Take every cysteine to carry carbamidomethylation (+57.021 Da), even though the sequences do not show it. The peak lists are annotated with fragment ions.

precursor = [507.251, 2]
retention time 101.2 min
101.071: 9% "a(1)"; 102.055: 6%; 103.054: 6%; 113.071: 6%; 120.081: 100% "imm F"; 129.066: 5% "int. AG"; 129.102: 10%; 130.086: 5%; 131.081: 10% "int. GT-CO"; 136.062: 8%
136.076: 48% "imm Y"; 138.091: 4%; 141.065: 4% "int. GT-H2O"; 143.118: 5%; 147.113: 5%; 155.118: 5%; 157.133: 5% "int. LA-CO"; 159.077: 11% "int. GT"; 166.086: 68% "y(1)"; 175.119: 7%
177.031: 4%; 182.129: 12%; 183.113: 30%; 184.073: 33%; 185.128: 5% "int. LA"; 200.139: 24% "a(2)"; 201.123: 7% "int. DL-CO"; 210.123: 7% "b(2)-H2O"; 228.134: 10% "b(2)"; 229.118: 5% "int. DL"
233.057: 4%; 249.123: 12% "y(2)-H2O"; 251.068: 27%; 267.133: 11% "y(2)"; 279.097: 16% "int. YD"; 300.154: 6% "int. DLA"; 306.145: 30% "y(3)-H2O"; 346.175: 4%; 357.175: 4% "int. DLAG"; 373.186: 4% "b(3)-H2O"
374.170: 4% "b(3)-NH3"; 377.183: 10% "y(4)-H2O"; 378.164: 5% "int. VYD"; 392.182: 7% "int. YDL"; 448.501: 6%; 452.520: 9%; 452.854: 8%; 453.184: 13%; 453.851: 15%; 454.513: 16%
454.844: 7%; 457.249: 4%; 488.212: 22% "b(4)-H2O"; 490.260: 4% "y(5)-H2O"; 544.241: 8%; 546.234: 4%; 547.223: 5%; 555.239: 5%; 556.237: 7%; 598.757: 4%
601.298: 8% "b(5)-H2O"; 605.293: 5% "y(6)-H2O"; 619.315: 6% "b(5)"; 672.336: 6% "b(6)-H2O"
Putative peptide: QVYDLAGTF
Match probability: 98%
Modified residues: none; Chemical formula: C47H68N10O15; Precursor neutral mass: 1012.487 Da; Residues whose order the peaks leave open: Q1-V2, Y3-L5, A6-G7

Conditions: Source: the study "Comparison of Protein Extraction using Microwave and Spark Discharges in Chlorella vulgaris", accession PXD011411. The sample derives from Chlorella vulgaris. The study compares protein extraction from the green alga Chlorella vulgaris by classical microwave treatment and by a self-developed spark discharge (plasma), and looks at protein modifications to judge which method is gentler. Proteins were recovered from the supernatant and the pellet, processed either directly after treatment or after 2 h incubation on ice. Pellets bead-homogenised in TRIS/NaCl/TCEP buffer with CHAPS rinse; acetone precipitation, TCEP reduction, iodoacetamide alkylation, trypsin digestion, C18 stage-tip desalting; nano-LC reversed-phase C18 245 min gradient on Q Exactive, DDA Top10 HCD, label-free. Sample conditions: material: whole cells; treatment: spark discharge; extract: pellet; time: directly processed. Proteins were digested with trypsin. Precursors were fragmented using HCD; instrument: Q Exactive.